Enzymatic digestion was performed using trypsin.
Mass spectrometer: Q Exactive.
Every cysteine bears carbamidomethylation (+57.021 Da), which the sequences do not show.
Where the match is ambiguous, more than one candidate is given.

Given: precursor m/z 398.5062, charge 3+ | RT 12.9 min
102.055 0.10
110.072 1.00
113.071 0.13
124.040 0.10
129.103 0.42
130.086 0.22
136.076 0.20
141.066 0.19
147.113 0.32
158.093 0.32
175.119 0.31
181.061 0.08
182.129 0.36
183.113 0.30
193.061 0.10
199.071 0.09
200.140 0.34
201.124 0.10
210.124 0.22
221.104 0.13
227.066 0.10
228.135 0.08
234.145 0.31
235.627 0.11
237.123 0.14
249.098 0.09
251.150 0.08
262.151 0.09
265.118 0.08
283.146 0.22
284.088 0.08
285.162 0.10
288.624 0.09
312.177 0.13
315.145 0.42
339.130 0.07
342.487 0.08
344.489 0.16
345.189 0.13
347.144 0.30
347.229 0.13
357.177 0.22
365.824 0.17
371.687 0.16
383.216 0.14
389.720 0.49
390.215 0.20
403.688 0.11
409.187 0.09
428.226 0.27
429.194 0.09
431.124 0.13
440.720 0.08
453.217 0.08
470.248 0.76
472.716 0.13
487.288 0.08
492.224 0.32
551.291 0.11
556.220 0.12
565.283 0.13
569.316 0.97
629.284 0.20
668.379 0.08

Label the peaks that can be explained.
* 175.119 = y1 +R
* 262.151 = y2 +S
* 409.187 = y3 +M[+15.9949]
* 556.220 = y4 +M[+15.9949]
* 347.144 = y5^2+ +H
* 403.688 = y6^2+ +I
* 345.189 = y3-64
* 492.224 = y4-64
* 629.284 = y5-64
* 315.145 = y5-64^2+
* 371.687 = y6-64^2+
* 158.093 = a2
* 110.072 = H immonium

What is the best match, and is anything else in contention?
NASDIHM[+15.9949]M[+15.9949]SR (99%)

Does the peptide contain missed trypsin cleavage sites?
No missed cleavages.

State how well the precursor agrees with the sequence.
+0.2 ppm, based on a calculated m/z of 398.5061.

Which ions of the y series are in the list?
y1, y2, y3, y4, y5 and y6.